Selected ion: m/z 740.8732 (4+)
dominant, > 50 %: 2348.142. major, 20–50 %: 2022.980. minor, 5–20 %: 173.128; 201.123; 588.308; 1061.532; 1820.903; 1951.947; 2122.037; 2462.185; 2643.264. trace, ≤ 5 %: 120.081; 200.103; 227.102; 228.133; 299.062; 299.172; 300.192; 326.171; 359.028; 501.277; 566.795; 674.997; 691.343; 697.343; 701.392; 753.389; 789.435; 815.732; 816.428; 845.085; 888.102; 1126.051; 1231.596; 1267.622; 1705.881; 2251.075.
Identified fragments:
501.277 y4
588.308 y5 +S
701.392 y6 +I
753.389 y12++
1820.903 y15 +DSI
1951.947 y16 +M
2022.980 y17 +A
674.997 y17+++
2122.037 y18 +V
1061.532 y18++
2251.075 y19 +E
1126.051 y19++
2348.142 y20 +P
2462.185 y21 +N
1231.596 y21++
845.085 y22+++ +A
201.123 b2 +SL
300.192 b3 +V
2643.264 y23-H2O
173.128 a2
200.103 int. QA
227.102 int. PE
228.133 int. VQ
299.172 int. VQA
326.171 int. PEV
Match: SLVQANPEVAMDSIIHMTQH[+57.0215]ISPTQR (confidence 35%); else SLVQANPEVAMDSIIH[+57.0215]MTQHISPTQR (confidence 30%); else SLVQANPEVAMDSIIHM[+57.0215]TQHISPTQR (confidence 10%)

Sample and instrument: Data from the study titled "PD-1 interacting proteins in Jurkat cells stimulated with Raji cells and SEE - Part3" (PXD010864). The sample is from Homo sapiens. Experimental condition: strain: Jurkat T cells with Raji B cells; material: cell lysate; extract: Strep-Tactin affinity purification of PD-1 complexes. The peptides result from digestion with trypsin. Instrument | Orbitrap Fusion Lumos. Charge deconvolution was applied to those fragments whose charge was readable.